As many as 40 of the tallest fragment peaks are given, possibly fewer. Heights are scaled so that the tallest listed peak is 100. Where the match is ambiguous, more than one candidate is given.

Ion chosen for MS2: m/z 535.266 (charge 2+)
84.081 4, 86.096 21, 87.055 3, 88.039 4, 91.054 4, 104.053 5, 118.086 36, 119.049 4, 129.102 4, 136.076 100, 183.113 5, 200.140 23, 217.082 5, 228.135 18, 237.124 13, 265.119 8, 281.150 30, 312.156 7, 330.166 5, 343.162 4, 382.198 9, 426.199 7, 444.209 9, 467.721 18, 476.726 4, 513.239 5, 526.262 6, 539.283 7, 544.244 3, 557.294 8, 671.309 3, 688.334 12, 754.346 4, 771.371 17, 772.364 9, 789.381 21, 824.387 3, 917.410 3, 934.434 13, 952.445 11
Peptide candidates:
* NLDTLMTYV, 0.99
Formula: C47H76N10O16S; Monoisotopic mass: 1068.5161 Da; Cleavages seen: 7 of 8; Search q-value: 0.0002; Protein: Neuroligin-4, X-linked (NLGN4X, Q8N0W4); Species: Homo sapiens
Matched peaks: 86.096 (immonium L/I) | 87.055 (a1) | 88.039 (immonium D) | 104.053 (immonium M) | 118.086 (y1) | 136.076 (immonium Y) | 200.140 (a2) | 217.082 (int. DT) | 228.135 (b2) | 237.124 (int. TY-CO) | 265.119 (int. TY) | 281.150 (y2) | 312.156 (int. LDT-H2O) | 330.166 (int. LDT) | 343.162 (b3) | 382.198 (y3) | 426.199 (b4-H2O) | 444.209 (b4) | 513.239 (y4) | 526.262 (parent-H2O++) | 539.283 (b5-H2O) | 557.294 (b5) | 671.309 (b6-NH3) | 688.334 (b6) | 771.371 (b7-H2O) | 789.381 (b7) | 824.387 (y7-H2O) | 934.434 (b8-H2O) | 952.445 (b8)

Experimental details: Organism of origin: Homo sapiens. Sample details: run type: fraction series; strain: SK-N-MC expressing HLA-A*02:01; material: cells; health: Ewing sarcoma; treatment: interferon gamma; dose: 100 IU/mL; time: 24 h; extract: HLA class I peptides (bb7.2 immunoprecipitation); fraction: 3. These are peptides measured without any protease digest. Spectra from Orbitrap Fusion, fragmentation method HCD.